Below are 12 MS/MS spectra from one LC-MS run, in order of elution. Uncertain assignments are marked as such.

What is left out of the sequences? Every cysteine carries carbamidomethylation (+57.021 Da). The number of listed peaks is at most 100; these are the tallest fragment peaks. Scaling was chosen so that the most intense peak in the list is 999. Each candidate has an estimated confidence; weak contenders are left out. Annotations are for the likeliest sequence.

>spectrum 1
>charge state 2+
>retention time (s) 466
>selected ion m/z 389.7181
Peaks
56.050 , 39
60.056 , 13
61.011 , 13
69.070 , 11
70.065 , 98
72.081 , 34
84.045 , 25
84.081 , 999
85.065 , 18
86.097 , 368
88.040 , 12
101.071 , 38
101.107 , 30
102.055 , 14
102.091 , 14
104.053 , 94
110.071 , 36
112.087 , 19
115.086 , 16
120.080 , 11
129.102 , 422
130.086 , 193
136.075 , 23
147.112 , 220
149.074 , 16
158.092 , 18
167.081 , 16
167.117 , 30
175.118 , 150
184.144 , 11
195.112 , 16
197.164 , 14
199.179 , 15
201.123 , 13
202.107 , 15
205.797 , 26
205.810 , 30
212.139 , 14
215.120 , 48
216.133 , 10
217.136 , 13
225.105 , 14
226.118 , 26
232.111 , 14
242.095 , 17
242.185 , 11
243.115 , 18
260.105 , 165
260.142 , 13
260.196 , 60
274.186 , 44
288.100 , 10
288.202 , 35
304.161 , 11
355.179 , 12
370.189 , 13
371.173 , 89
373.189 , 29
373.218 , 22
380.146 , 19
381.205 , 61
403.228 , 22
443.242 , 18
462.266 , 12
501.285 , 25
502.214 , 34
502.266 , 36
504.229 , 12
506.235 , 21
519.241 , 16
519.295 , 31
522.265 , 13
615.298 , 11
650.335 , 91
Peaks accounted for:
  147.112 y1+
  260.196 y2+
  650.335 y6+
  216.133 b2+
  519.241 b5+
  129.102 y1-H2O+
  130.086 y1-NH3+
  242.185 y2-H2O+
  502.214 b5-NH3+
  615.298 b6-NH3+
  101.107 a1+
  381.205 precursor-NH3++
  84.081 K-NH3 immonium
  86.097 L/I immonium
  88.040 D immonium
Peptide call: KSSDTLK
How sure: 30%

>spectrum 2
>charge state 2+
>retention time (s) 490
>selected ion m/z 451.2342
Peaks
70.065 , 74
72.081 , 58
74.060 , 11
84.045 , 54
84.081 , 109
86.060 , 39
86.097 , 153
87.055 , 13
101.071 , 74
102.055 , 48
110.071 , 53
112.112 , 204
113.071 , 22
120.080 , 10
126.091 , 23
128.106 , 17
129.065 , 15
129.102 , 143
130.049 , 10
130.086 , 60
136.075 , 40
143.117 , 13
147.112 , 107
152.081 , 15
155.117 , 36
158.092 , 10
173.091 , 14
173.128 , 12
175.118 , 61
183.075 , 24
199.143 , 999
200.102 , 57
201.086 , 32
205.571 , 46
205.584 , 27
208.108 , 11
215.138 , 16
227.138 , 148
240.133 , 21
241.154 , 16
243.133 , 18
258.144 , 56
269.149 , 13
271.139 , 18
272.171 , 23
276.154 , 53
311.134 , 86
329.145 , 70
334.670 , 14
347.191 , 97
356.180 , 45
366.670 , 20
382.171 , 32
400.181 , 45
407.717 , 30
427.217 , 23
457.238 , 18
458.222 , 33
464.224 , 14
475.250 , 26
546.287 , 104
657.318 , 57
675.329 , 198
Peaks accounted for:
  147.112 y1+
  276.154 y2+
  347.191 y3+
  258.144 b2+
  458.222 b4+
  129.102 y1-H2O+
  130.086 y1-NH3+
  427.217 y4-NH3+
  240.133 b2-H2O+
  102.055 a1+
  70.065 P immonium
  84.045 E-H2O immonium
  84.081 K-NH3 immonium
Peptide call: EKEAPAEK
How sure: 90%
Modifications: none; Theoretical neutral mass: 900.4553 Da; Precursor mass error: -1.6 ppm

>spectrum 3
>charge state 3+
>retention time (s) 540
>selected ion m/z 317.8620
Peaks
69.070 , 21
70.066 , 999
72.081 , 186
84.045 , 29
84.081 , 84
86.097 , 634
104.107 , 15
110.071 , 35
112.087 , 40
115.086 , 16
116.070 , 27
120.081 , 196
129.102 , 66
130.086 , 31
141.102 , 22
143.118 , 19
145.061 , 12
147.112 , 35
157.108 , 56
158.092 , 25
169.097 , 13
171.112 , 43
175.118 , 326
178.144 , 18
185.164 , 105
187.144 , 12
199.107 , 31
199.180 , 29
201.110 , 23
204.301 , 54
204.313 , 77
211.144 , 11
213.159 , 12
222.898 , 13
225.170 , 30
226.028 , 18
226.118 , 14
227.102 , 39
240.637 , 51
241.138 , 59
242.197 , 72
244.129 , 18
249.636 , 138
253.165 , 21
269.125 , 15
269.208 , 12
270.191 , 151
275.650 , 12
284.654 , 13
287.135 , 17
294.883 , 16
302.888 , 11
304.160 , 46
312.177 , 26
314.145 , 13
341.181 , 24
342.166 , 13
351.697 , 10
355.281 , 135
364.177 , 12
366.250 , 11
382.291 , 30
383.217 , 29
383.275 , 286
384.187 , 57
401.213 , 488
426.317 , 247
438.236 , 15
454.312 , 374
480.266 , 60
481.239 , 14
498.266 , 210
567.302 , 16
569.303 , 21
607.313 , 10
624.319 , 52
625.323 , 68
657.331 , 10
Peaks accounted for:
  175.118 y1+
  304.160 y2+
  401.213 y3+
  201.110 y3++
  498.266 y4+
  249.636 y4++
  569.303 y5+
  270.191 b2+
  383.275 b3+
  454.312 b4+
  157.108 y1-H2O+
  158.092 y1-NH3+
  287.135 y2-NH3+
  384.187 y3-NH3+
  481.239 y4-NH3+
  253.165 b2-NH3+
  366.250 b3-NH3+
  242.197 a2+
  355.281 a3+
  426.317 a4+
  141.102 int. AP-CO
  169.097 int. AP
  199.107 int. PE-CO
  227.102 int. PE
  70.066 P immonium
  84.045 E-H2O immonium
  86.097 L/I immonium
  112.087 R-NH3 immonium
Peptide call: RIIAPPER
How sure: 99%
Modifications: none; Theoretical neutral mass: 950.5661 Da; Precursor mass error: -2.1 ppm

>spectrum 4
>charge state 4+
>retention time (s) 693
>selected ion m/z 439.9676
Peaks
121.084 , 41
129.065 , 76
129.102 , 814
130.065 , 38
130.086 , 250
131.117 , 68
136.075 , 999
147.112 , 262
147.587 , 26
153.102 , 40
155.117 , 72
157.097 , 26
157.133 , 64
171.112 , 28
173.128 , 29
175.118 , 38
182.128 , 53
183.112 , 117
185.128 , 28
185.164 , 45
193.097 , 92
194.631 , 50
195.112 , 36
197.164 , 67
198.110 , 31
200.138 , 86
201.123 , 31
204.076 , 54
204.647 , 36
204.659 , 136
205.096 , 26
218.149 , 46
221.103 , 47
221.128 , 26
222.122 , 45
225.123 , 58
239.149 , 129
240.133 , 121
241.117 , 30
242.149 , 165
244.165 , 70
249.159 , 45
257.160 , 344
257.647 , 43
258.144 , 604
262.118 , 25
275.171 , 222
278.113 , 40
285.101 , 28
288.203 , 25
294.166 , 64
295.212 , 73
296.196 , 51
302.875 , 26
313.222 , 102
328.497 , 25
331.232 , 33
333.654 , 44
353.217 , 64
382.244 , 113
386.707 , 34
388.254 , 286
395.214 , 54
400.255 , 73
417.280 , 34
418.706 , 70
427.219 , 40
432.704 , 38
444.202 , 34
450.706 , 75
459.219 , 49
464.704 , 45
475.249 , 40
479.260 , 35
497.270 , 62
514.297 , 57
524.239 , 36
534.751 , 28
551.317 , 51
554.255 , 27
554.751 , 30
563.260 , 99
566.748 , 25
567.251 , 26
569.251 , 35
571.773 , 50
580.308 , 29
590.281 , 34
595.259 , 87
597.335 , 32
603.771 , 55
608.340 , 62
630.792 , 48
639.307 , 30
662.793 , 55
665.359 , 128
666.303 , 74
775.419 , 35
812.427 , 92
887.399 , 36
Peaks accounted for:
  147.112 y1+
  275.171 y2+
  388.254 y3+
  194.631 y3++
  551.317 y4+
  608.340 y5+
  665.359 y6+
  812.427 y7+
  475.249 y8++
  200.138 b2+
  313.222 b3+
  400.255 b4+
  514.297 b5+
  603.771 b11++
  129.102 y1-H2O+
  130.086 y1-NH3+
  257.160 y2-H2O+
  258.144 y2-NH3+
  182.128 b2-H2O+
  183.112 b2-NH3+
  295.212 b3-H2O+
  296.196 b3-NH3+
  382.244 b4-H2O+
  497.270 b5-NH3+
  597.335 b6-CH4SO+
  464.704 b8-NH3++
  566.748 b10-NH3++
  595.259 b11-NH3++
  157.133 int. AL-CO
  173.128 int. LS-CO
  185.128 int. AL
  201.123 int. LS
  205.096 int. FG
  242.149 int. IQ
  262.118 int. FGG
  278.113 int. GGY
  285.101 int. M(ox)H
  136.075 Y immonium
  567.251 b10-NH3++ iso1
Peptide call: KALSNM(ox)M(ox)HFGGYIQK
How sure: 99%
Modifications: oxidation on M6 and oxidation on M7; Theoretical neutral mass: 1755.8436 Da; Precursor mass error: -1.3 ppm

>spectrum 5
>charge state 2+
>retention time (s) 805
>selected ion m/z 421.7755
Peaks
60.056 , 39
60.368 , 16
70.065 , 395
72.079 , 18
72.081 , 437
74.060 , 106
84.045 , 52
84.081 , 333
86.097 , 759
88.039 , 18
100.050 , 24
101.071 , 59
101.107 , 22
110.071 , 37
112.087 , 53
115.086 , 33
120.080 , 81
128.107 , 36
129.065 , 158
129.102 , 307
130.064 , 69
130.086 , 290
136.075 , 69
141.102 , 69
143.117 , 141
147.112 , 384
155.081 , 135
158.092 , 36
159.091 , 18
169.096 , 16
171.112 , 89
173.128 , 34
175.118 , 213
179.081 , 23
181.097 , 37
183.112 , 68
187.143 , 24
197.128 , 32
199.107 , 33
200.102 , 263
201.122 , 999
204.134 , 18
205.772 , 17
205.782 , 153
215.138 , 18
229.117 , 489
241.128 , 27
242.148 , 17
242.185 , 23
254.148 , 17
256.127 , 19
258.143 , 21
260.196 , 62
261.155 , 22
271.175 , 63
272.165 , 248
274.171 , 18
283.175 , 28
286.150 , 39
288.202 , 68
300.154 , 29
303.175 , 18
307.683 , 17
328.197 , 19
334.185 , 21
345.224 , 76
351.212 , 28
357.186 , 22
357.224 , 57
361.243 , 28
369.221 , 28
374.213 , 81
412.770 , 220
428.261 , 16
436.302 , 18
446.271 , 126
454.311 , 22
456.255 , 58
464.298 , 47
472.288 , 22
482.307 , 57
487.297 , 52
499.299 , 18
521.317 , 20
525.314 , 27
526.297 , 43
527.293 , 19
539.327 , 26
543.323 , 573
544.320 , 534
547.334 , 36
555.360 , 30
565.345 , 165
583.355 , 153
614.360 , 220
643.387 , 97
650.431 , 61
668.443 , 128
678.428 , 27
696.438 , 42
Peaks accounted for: -
Peptide call: no peptide assigned

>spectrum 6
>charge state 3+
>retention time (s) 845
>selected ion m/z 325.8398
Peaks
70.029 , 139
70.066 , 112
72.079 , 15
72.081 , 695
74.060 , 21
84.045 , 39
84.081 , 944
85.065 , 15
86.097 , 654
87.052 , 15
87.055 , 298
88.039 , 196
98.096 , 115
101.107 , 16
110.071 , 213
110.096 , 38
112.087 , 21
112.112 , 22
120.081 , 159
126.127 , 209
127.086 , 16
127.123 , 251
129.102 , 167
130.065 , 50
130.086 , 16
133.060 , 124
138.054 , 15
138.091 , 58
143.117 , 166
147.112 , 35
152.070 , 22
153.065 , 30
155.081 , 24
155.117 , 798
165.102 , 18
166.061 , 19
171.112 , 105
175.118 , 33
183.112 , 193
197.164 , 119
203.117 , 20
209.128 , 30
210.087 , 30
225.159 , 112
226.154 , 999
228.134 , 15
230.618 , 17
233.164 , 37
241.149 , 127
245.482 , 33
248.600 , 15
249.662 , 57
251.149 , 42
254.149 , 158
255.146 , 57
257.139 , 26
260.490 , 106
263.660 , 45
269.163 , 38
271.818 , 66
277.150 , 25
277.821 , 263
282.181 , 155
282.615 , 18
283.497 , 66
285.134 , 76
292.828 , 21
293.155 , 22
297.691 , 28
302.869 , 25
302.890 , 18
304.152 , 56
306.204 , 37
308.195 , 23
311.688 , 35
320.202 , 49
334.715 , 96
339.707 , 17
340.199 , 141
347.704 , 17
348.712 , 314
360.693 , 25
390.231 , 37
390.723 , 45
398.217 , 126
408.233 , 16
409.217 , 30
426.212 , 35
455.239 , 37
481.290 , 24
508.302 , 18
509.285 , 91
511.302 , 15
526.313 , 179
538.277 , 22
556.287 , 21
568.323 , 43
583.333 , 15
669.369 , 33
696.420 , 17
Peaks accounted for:
  133.060 y1+
  526.313 b4+
  263.660 b4++
  320.202 b5++
  696.420 b6+
  348.712 b6++
  225.159 b2-NH3+
  508.302 b4-H2O+
  509.285 b4-NH3+
  255.146 b4-NH3++
  311.688 b5-NH3++
  339.707 b6-H2O++
  340.199 b6-NH3++
  101.107 a1+
  398.217 int. LFH
  455.239 int. FHLG
  511.302 int. LFHL
  84.081 K-NH3 immonium
  86.097 L/I immonium
  87.055 N immonium
  110.071 H immonium
  120.081 F immonium
Peptide call: KLFHLGM(ox)N
How sure: 85%
Modifications: oxidation on M7; Theoretical neutral mass: 974.5008 Da; Precursor mass error: -3.3 ppm

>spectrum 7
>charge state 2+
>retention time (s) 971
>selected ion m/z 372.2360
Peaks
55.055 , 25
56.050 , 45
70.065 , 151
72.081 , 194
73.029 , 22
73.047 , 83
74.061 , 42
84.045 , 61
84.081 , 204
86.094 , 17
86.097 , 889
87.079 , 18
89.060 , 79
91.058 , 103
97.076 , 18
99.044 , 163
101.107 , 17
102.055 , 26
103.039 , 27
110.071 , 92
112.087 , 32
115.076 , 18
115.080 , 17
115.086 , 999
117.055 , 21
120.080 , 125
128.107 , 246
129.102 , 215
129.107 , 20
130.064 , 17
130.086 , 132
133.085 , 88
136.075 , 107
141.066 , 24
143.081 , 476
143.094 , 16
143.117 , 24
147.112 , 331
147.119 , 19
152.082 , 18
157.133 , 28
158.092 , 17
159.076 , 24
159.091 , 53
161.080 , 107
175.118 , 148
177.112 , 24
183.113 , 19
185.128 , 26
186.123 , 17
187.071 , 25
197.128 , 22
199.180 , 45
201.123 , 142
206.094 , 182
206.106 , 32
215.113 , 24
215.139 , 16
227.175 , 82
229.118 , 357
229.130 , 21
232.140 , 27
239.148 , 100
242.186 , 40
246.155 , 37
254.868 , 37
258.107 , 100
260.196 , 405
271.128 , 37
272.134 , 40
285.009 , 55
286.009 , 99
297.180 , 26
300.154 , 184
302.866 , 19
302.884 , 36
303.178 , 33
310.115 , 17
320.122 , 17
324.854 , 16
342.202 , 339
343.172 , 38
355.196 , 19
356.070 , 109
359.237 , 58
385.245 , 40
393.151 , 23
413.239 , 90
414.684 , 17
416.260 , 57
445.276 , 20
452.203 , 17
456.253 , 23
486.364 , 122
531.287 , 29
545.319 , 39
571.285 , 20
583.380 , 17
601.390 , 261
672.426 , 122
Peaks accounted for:
  147.112 y1+
  260.196 y2+
  486.364 y4+
  601.390 y5+
  672.426 y6+
  143.081 b2+
  258.107 b3+
  129.102 y1-H2O+
  130.086 y1-NH3+
  242.186 y2-H2O+
  583.380 y5-H2O+
  115.086 a2+
  159.076 int. AD-CO
  187.071 int. AD
  199.180 int. LL-CO
  201.123 int. DL-CO
  227.175 int. LL
  229.118 int. DL
  300.154 int. ADL
  342.202 int. DLL
  413.239 int. ADLL
  84.081 K-NH3 immonium
  86.097 L/I immonium
  101.107 K immonium
Peptide call: AADLLLK
How sure: 65%

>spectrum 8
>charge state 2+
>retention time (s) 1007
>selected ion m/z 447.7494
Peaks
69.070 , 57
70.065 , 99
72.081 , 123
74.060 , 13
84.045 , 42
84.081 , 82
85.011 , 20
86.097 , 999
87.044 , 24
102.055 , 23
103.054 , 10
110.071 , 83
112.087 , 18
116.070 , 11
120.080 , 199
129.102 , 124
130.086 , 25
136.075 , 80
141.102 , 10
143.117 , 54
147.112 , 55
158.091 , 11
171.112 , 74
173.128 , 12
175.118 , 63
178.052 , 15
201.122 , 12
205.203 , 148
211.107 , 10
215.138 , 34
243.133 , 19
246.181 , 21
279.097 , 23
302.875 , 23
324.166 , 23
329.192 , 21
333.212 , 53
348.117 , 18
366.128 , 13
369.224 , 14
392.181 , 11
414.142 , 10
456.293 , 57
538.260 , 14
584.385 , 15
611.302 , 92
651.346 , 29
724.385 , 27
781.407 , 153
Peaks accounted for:
  147.112 y1+
  246.181 y2+
  333.212 y3+
  611.302 y5+
  724.385 y6+
  781.407 y7+
  171.112 b2+
  129.102 y1-H2O+
  130.086 y1-NH3+
  143.117 a2+
  279.097 int. YD
  348.117 int. YDS-H2O
  366.128 int. YDS
  392.181 int. LYD
  72.081 V immonium
  84.081 K-NH3 immonium
  86.097 L/I immonium
  136.075 Y immonium
Peptide call: IGLYDSVK
How sure: 90%
Modifications: none; Theoretical neutral mass: 893.4858 Da; Precursor mass error: -1.8 ppm

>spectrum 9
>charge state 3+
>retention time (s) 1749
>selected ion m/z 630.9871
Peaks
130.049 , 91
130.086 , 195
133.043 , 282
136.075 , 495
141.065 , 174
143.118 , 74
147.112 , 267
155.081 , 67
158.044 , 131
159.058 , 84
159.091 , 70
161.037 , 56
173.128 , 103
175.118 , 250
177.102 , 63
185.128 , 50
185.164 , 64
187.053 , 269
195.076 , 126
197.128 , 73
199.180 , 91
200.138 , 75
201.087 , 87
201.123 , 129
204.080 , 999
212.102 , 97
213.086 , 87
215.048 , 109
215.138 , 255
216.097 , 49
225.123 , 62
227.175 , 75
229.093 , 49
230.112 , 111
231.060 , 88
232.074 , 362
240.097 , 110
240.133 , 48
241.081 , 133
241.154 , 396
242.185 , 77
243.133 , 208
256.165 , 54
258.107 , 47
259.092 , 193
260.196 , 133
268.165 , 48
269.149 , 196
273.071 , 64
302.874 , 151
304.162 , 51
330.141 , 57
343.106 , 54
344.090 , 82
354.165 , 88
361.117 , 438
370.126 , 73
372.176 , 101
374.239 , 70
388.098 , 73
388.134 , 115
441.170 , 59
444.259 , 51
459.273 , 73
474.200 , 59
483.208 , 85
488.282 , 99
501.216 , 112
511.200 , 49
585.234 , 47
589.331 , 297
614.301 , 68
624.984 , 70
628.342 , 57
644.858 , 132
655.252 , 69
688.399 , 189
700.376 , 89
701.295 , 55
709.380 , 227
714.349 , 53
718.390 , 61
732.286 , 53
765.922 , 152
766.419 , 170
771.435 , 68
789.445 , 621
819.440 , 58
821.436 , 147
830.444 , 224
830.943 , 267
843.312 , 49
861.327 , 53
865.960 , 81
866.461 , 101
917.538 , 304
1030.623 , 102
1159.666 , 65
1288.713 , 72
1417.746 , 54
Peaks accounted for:
  147.112 y1+
  260.196 y2+
  374.239 y3+
  488.282 y4+
  589.331 y5+
  688.399 y6+
  789.445 y7+
  917.538 y8+
  459.273 y8++
  1030.623 y9+
  1159.666 y10+
  1288.713 y11+
  644.858 y11++
  1417.746 y12+
  709.380 y12++
  765.922 y13++
  830.444 y14++
  865.960 y15++
  232.074 b2+
  361.117 b3+
  474.200 b4+
  732.286 b6+
  861.327 b7+
  130.086 y1-NH3+
  242.185 y2-H2O+
  771.435 y7-H2O+
  700.376 y12-H2O++
  821.436 y14-H2O++
  343.106 b3-H2O+
  585.234 b5-H2O+
  843.312 b7-H2O+
  133.043 a1+
  204.080 a2+
  624.984 precursor-H2O+++
  173.128 int. TV-CO
  201.087 int. AE
  201.123 int. TV
  215.138 int. EL-CO
  216.097 int. TN
  225.123 int. EL-H2O
  229.093 int. NN
  241.081 int. EE-H2O
  243.133 int. EL
  259.092 int. EE
  330.141 int. TNN
  354.165 int. ELE-H2O
  370.126 int. EEE-H2O
  372.176 int. ELE
  388.134 int. EEE
  501.216 int. ELEE
  766.419 y13++ iso1
  830.943 y14++ iso1
  866.461 y15++ iso1
Peptide call: CAELEEELKTVTNNLK
How sure: 99%
Modifications: only the fixed ones; Theoretical neutral mass: 1889.9404 Da; Precursor mass error: -0.5 ppm

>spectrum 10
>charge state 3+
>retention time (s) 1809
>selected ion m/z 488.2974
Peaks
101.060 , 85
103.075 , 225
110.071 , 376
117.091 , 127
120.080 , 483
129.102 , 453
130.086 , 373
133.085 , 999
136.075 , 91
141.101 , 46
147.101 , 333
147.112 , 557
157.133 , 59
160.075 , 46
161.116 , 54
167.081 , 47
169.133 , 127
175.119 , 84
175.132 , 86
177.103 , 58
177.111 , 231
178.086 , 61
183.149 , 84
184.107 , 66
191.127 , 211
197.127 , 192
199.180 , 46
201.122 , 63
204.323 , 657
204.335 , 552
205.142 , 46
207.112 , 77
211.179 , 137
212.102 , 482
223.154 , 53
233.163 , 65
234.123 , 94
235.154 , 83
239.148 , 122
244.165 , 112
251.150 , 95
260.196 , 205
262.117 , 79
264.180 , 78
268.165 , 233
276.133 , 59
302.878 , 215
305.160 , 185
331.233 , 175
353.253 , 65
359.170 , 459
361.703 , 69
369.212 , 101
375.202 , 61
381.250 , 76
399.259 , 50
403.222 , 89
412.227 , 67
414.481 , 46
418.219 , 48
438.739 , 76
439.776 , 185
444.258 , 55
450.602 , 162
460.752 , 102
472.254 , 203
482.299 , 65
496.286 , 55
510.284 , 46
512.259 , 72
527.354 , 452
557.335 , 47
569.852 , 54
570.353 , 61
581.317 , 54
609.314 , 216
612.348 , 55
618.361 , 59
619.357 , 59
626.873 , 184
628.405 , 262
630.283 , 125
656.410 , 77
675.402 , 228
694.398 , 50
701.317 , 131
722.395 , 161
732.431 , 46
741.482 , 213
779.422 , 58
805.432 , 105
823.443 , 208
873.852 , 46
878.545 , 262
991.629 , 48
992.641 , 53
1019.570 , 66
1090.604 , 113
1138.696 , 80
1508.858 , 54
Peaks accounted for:
  147.112 y1+
  260.196 y2+
  331.233 y3+
  527.354 y5+
  264.180 y5++
  628.405 y6+
  741.482 y7+
  878.545 y8+
  439.776 y8++
  991.629 y9+
  1138.696 y10+
  569.852 y10++
  626.873 y11++
  675.402 y12++
  450.602 y12+++
  472.254 b4+
  722.395 b6+
  361.703 b6++
  129.102 y1-H2O+
  130.086 y1-NH3+
  618.361 y11-NH3++
  183.149 a2+
  444.258 a4+
  694.398 a6+
  268.165 int. PVA
  359.170 int. PNF
  369.212 int. TPVA
  375.202 int. NFL
  381.250 int. PVAI
  512.259 int. NFLH
  609.314 int. PNFLH
  110.071 H immonium
  120.080 F immonium
  570.353 y10++ iso1
Peptide call: IPNFLHLTPVAIK
How sure: 99%
Modifications: none; Theoretical neutral mass: 1461.8708 Da; Precursor mass error: -0.3 ppm

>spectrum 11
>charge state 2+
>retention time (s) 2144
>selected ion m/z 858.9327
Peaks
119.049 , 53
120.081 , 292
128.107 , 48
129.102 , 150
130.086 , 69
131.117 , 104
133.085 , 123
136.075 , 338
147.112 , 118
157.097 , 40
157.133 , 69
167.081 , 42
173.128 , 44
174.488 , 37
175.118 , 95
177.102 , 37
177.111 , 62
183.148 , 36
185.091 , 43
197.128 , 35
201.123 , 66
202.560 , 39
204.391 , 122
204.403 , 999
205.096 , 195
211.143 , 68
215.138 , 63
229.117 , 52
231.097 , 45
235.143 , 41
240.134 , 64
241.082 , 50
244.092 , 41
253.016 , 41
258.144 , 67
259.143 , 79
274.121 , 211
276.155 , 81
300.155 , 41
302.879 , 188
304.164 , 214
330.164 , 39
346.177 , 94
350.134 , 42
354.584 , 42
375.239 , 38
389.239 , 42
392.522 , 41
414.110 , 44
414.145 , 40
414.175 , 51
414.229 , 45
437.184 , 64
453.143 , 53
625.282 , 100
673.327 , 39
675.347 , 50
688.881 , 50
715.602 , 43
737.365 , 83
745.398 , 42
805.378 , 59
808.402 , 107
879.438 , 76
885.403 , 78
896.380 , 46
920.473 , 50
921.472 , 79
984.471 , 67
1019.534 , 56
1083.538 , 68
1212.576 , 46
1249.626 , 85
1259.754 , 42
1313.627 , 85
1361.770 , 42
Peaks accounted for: -
Peptide call: no reliable match

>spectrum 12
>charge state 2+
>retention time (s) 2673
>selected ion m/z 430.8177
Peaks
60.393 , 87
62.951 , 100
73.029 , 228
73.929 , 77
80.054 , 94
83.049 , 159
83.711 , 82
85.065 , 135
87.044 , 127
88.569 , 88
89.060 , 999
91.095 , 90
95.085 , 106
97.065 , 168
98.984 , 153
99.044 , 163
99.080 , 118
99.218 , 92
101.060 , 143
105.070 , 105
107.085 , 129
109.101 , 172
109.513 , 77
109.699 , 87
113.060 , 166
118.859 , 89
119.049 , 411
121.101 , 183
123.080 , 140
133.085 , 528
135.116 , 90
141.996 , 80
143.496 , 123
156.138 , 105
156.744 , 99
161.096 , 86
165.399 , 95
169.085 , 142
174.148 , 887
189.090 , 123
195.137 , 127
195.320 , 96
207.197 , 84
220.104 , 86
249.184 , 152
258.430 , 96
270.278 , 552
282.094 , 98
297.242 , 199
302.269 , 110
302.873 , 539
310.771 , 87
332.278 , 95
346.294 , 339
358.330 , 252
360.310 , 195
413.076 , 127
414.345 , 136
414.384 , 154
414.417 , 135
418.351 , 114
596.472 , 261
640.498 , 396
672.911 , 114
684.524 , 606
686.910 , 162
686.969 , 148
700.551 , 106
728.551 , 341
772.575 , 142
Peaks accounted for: -
Peptide call: no confident match

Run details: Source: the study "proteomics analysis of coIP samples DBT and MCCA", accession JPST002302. Species sampled: Mus musculus. Proteins were cut into peptides with trypsin. Tandem mass spectra were obtained on Q Exactive by means of HCD fragmentation.